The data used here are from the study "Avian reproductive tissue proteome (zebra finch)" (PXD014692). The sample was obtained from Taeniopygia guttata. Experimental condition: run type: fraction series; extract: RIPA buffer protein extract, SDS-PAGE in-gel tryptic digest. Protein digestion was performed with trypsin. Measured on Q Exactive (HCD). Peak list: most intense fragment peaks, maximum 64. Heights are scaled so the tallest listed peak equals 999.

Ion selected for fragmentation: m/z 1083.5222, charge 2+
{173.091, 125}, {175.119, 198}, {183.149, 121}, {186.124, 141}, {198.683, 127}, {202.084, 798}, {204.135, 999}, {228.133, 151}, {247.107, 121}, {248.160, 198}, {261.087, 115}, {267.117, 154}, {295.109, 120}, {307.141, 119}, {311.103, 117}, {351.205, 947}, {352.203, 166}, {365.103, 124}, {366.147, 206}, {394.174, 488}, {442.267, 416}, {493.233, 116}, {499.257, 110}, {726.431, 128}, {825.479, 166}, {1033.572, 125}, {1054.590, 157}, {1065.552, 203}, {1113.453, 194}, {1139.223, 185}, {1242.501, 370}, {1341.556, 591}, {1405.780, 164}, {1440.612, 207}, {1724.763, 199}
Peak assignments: y2 = 307.141; y3 = 394.174; y9 = 1113.453; y10 = 1242.501; y11 = 1341.556; y12 = 1440.612; y15 = 1724.763; b4 = 442.267; b8 = 825.479
Suggested sequence: KVVDGNLVVEC[+57.0215]TMNNVSC[+57.0215]K, probable
Chemical formula: C88H152N26O31S3
Bonds covered: 7 of 18
Taxon: Taeniopygia guttata
Observed mass: 2165.030 Da
Residues the ladder does not order: K1-D4, G5-L7, C11-V16, C18-K19